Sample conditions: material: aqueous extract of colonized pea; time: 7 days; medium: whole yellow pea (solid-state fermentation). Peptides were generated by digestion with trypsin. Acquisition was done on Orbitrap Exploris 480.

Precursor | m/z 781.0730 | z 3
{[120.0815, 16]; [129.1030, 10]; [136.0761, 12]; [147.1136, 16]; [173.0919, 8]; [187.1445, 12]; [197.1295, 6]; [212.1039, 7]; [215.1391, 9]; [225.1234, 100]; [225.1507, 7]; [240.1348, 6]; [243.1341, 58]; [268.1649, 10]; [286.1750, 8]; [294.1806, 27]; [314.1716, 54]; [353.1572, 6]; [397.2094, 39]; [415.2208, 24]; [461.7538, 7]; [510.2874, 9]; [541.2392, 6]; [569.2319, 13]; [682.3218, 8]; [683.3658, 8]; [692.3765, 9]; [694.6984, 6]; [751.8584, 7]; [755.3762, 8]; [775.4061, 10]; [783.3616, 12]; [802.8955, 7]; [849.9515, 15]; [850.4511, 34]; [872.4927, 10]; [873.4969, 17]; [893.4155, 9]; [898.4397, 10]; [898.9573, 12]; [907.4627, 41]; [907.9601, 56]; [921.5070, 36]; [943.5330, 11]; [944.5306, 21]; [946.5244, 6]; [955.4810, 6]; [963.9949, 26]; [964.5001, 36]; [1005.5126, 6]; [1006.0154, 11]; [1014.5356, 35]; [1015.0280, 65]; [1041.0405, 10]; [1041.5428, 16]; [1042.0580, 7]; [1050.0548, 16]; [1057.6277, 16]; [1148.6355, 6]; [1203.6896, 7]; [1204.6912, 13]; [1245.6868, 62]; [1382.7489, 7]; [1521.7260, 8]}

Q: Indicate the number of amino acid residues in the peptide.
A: Its length is 22 residues.

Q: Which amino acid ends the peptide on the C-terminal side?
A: It is lysine (K).

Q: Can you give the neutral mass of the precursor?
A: 2340.197 Da, the result of (m/z minus 1.00728) times 3.

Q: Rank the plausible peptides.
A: (ac)-SLATLDTSQHPNLPSASATLFK (confidence 0.99)

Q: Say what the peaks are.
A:
147.1136: y1
294.1806: y2
921.5070: y9
1148.6355: y11
1245.6868: y12
1382.7489: y13
849.9515: y16^2
907.4627: y17^2
963.9949: y18^2
1014.5356: y19^2
1050.0548: y20^2
243.1341: b2
314.1716: b3
415.2208: b4
802.8955: b15^2
129.1030: y1-H2O
683.3658: y13-NH3^2
898.9573: y17-NH3^2
955.4810: y18-NH3^2
1005.5126: y19-H2O^2
1006.0154: y19-NH3^2
1041.0405: y20-H2O^2
1041.5428: y20-NH3^2
225.1234: b2-H2O
397.2094: b4-H2O
510.2874: b5-H2O
215.1391: a2
286.1750: a3
775.4061: precursor-NH3^3
173.0919: int(AT)
212.1039: int(PN)
353.1572: int(SQH)
120.0815: F immonium
907.9601: y17^2+i
964.5001: y18^2+i